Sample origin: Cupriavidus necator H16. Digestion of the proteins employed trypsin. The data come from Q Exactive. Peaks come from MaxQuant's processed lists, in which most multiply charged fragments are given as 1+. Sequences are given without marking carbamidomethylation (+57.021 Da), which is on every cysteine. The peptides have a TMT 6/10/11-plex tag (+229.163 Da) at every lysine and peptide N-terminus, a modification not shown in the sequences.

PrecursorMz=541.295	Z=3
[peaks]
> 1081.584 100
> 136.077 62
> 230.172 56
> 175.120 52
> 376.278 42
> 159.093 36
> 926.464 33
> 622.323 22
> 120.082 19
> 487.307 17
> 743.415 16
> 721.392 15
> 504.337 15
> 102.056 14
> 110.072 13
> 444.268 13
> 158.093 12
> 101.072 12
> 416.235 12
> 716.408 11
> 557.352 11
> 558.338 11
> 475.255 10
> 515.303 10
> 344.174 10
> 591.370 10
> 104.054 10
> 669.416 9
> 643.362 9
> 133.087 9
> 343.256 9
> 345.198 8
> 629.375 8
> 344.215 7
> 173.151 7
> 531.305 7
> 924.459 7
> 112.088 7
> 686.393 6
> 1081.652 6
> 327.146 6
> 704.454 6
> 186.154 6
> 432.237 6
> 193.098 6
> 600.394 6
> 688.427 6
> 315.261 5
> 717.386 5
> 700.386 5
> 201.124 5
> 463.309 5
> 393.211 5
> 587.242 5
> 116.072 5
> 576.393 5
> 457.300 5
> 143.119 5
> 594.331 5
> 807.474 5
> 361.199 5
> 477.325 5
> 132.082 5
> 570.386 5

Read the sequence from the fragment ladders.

The precursor at m/z 541.295, charge 3+, has a neutral mass of 1620.863 Da.

Start at 19.018 (water plus a proton) and follow the y series from the C-terminus:
y1 175.120: +156.102 = R
y? 558.338: +383.218 = an open gap
y? 629.375: +71.037 = A
y? 716.408: +87.033 = S
The whole peptide (MH+) lies 905.46 above the last y ion, matching an open gap

Here is the b series, read from the N-terminus and starting from a proton (1.007):
b1 345.198: +344.191 = D with the terminal +229.16
b2 444.268: +99.070 = V
b3 557.352: +113.084 = L/I
b4 686.393: +129.041 = E
b5 743.415: +57.022 = G

Joining the ladders at b 743.415 and y 716.408: 163.05 = Y

These steps get as far as DVLEGYSA<383.218>R, leaving the gaps open. L is written for L/I.

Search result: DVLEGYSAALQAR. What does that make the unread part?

383.218: ALQA, 383.217 by calculation
The peptide's calculated mass is 1620.867 Da.

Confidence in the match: 0.99
Assigned peaks: 101.072 imm. Q | 102.056 imm. E | 112.088 imm. R-NH3 | 136.077 imm. Y | 158.093 y1-NH3 | 175.120 y1 | 230.172 intact tag | 345.198 b1 | 444.268 b2 | 557.352 b3 | 558.338 y5 | 629.375 y6 | 686.393 b4 | 716.408 y7 | 743.415 b5